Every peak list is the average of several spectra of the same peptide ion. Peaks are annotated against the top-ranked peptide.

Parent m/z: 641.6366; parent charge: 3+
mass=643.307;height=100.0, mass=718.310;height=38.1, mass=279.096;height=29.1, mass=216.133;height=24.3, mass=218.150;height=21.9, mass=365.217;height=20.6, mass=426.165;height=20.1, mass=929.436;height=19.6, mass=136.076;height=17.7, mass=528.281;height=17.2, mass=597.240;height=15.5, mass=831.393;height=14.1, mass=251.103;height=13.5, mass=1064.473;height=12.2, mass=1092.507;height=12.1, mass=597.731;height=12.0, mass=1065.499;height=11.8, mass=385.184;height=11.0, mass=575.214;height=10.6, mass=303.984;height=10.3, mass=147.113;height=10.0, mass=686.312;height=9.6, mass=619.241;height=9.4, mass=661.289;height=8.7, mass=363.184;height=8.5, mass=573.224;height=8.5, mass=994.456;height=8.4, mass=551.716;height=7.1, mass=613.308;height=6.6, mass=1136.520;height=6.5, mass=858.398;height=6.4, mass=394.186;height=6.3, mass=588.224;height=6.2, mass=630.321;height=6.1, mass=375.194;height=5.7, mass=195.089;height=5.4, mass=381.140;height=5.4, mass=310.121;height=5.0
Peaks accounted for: 375.194: y3, 661.289: y6, 718.310: y7, 831.393: y8, 994.456: y9, 1065.499: y10, 1136.520: y11, 686.312: b6, 394.186: b7++, 858.398: b8, 929.436: b9, 1092.507: b10, 385.184: b7-H2O++, 136.076: Imm-Y
Peptide: RTDAQNTAAYIGNGDRAE (confidence 0.90)
PTMs: none; Formula: C77H123N27O31; Intensity explained: 31%; Order not shown by the fragments: R1-N6, N13-D15, R16-E18

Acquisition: The sample was sourced from Escherichia coli. How were the ions fragmented? By HCD.